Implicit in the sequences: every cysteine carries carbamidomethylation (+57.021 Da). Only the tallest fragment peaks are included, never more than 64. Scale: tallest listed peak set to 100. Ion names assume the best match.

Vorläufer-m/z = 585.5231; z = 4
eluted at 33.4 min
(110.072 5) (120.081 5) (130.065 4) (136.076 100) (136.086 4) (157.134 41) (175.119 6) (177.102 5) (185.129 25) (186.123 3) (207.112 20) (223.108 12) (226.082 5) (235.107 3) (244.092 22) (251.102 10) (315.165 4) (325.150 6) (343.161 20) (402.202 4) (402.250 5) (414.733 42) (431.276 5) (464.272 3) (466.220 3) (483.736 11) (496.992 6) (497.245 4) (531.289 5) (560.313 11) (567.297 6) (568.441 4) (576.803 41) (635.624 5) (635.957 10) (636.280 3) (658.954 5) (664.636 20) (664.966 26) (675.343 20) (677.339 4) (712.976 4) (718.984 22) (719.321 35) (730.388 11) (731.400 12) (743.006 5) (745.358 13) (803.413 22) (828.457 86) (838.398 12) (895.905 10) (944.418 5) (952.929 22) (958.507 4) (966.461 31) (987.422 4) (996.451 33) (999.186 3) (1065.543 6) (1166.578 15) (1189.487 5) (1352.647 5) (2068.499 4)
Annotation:
* 175.12 = y1+ +R
* 431.28 = y3+ +KQ
* 560.31 = y4+ +E
* 675.34 = y5+ +D
* 803.41 = y6+ +Q
* 402.20 = y6++
* 966.46 = y7+ +Y
* 483.74 = y7++
* 1065.54 = y8+ +V
* 1166.58 = y9+ +T
* 1352.65 = y10+ +W
* 745.36 = y11++ +H
* 497.25 = y11+++
* 838.40 = y13++ +GE
* 895.91 = y14++ +D
* 952.93 = y15++ +N
* 635.62 = y15+++
* 996.45 = y16++ +S
* 664.64 = y16+++
* 718.98 = y17+++ +Y
* 185.13 = b2+ +LA
* 987.42 = b9+
* 944.42 = y15-NH3++
* 157.13 = a2+
* 207.11 = int(AY-CO)
* 223.11 = int(YS-CO)
* 235.11 = int(AY)
* 244.09 = int(QD)
* 251.10 = int(YS)
* 110.07 = immonium H
* 136.08 = immonium Y
* 635.96 = y15+++ isotope
* 664.97 = y16+++ isotope
* 719.32 = y17+++ isotope
Leading candidate: LAYSNDGEHWTVYQDEKQR
Est. probability: 99%
Could also be: none found
Modified residues: none
Theoretical neutral mass: 2338.0614 Da
Matched intensity: 65%
Species: Homo sapiens
Measured neutral mass: 2338.063 Da
Residues whose order the peaks leave open: L1-A2, G7-E8, K17-Q18

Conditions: Organism: Homo sapiens. The peptides come from proteins digested with trypsin. Acquired with HCD fragmentation.